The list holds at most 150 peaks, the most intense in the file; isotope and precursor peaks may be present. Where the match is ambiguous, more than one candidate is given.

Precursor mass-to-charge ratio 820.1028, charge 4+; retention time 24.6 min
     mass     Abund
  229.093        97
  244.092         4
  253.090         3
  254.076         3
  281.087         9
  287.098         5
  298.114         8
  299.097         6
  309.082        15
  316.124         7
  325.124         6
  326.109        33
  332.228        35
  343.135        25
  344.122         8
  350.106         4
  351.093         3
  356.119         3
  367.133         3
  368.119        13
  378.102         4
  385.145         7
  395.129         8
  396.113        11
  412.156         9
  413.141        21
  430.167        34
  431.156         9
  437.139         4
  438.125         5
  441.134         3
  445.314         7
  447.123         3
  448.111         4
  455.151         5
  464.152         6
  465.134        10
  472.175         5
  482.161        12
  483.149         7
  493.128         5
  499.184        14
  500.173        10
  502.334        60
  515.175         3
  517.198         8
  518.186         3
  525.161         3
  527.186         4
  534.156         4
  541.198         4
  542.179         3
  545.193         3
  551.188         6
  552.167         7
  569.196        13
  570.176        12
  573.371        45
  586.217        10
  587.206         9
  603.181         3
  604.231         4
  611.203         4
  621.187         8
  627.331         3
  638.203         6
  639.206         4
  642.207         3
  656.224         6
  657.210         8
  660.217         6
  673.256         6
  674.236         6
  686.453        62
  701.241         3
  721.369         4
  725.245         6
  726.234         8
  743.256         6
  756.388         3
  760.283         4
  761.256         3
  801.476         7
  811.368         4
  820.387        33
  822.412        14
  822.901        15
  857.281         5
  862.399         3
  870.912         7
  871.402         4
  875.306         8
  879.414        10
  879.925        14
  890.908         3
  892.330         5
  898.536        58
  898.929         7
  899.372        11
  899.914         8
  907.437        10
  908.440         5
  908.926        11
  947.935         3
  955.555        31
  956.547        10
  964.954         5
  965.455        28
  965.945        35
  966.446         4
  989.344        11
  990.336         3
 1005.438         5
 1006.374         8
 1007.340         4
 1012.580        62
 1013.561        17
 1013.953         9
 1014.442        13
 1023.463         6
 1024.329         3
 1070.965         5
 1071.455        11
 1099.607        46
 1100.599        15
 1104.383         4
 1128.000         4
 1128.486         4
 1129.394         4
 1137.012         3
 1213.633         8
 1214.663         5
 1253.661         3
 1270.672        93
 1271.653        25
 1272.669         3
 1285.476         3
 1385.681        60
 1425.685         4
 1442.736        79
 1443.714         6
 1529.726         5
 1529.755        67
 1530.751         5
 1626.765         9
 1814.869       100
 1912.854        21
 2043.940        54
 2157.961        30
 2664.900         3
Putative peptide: (ac)-MDQQEGQQAEYWTFPTDLEEFDKDER, 60%
Precursor neutral mass: 3276.382 Da
Annotated peaks:
| m/z | ion |
|---|---|
| 871.402 | y14^2 |
| 545.193 | b4 |
| 674.236 | b5 |
| 862.399 | y14-H2O^2 |
| 1137.012 | y18-H2O^2 |
| 527.186 | b4-H2O |
| 656.224 | b5-H2O |
| 657.210 | b5-NH3 |

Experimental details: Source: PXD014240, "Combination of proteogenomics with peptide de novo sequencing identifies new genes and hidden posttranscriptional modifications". Sample source (organism): Sordaria macrospora. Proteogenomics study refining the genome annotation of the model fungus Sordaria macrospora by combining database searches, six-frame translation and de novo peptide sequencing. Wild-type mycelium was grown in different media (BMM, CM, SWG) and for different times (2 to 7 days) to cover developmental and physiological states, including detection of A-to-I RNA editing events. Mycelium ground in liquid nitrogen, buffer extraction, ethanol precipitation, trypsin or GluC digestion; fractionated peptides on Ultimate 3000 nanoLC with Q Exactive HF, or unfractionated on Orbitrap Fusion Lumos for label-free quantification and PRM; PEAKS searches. Sample details: strain: R19027 (wild type); genotype: wild type; genome: PRJNA391581; material: mycelium; time: 7 days; medium: BMM liquid medium; method: trypsin digestion, pH 8. The proteins underwent trypsin digestion.